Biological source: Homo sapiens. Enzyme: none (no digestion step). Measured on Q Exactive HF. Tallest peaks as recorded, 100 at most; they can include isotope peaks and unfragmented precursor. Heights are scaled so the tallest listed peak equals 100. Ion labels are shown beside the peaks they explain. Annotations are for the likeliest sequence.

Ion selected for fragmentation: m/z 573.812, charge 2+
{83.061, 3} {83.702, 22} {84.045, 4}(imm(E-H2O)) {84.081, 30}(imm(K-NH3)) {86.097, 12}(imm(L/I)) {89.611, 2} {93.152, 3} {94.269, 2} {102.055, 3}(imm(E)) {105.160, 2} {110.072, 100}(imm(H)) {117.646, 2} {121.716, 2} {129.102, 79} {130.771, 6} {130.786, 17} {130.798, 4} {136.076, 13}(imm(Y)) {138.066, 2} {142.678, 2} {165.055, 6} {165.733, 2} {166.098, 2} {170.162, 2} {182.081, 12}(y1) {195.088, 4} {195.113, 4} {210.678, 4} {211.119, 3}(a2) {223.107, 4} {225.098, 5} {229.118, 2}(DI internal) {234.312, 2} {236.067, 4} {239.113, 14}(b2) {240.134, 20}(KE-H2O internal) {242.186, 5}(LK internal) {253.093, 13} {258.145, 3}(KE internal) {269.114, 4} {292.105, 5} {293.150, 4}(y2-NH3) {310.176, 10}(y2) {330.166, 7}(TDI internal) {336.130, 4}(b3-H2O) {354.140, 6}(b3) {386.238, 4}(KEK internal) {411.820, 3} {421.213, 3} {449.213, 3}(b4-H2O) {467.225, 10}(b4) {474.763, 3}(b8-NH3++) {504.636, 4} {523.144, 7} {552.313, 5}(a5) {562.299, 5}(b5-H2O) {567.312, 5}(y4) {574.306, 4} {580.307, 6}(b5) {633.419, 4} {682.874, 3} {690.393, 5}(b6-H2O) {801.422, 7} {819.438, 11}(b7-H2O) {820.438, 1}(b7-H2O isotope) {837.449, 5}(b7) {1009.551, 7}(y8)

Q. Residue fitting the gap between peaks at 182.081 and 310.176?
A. For a gap of 128.095, the match is lysine (K), with residue mass 128.095.

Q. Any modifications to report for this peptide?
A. No, none to report.

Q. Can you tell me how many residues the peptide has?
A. 9 amino acid residues.

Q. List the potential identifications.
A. HTDILKEKY
Confidence: secure

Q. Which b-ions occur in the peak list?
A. b2, b3, b4, b5 and b7.

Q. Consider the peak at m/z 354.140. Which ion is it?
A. For m/z 354.140, the assignment is b3: the first 3 residues (HTD), charge 1+.